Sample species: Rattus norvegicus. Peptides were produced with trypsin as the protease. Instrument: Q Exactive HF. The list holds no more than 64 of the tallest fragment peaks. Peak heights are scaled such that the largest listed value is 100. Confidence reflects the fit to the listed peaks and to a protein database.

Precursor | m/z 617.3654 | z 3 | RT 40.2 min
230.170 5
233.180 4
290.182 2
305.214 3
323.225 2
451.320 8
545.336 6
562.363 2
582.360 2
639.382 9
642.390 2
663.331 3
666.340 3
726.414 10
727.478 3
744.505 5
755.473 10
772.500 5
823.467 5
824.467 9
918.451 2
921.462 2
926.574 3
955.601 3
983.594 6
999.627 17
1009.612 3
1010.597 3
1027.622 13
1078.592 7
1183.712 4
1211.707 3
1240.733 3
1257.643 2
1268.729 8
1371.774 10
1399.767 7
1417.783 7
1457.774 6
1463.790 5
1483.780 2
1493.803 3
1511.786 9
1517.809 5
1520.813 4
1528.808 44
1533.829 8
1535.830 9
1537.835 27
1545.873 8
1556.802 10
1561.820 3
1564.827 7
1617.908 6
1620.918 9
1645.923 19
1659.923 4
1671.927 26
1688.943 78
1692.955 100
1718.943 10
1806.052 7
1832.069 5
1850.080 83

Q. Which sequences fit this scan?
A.
- [+304.2071]-TRPLPGTPSGMK[+304.2071] | confident, 99%

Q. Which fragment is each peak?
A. 305.214 [intact tag], 451.320 [y1], 545.336 [b2-NH3], 562.363 [b2], 582.360 [y2], 639.382 [y3], 642.390 [b3-NH3], 726.414 [y4], 744.505 [a4], 755.473 [b4-NH3], 772.500 [b4], 823.467 [y5], 926.574 [b6], 999.627 [a7], 1009.612 [b7-H2O], 1010.597 [b7-NH3], 1027.622 [b7], 1078.592 [y8], 1183.712 [a9], 1211.707 [b9], 1240.733 [a10], 1268.729 [b10], 1371.774 [a11], 1399.767 [b11], 1850.080 [p]

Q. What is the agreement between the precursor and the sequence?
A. Calculation gives m/z 617.3653, hence an error of +0.2 ppm.